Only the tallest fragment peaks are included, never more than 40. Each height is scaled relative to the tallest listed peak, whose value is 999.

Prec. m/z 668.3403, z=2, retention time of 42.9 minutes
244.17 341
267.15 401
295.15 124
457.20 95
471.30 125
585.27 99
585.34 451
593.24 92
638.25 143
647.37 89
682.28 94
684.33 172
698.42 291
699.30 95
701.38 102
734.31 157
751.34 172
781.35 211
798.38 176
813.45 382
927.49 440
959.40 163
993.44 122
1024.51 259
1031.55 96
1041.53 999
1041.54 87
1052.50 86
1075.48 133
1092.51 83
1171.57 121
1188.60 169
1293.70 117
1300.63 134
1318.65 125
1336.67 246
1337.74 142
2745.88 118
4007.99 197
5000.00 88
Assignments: 244.17 [y2]; 267.15 [a2]; 295.15 [b2]; 457.20 [internal NNDI]; 471.30 [y4]; 585.34 [y5]; 638.25 [b5]; 698.42 [y6]; 734.31 [b6-NH3]; 751.34 [b6]; 813.45 [y7]; 927.49 [y8]; 993.44 [b8]; 1024.51 [y9-NH3]; 1041.53 [y9]; 1075.48 [b9-NH3]; 1092.51 [b9]; 1171.57 [b10-H2O]; 1188.60 [y10]
Likeliest peptide: FFNNDINQVPK
Certainty: 99%
Monoisotopic mass: 1334.6619 Da; Mass error: +3.1 ppm; Share of listed intensity explained: 65%; Backbone bonds with an ion: 9 of 10

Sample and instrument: The origin of the sample is Adineta vaga. Experimental condition: material: whole animal soluble protein extract. Digest: trypsin. The experiment used timsTOF Pro as its mass spectrometer.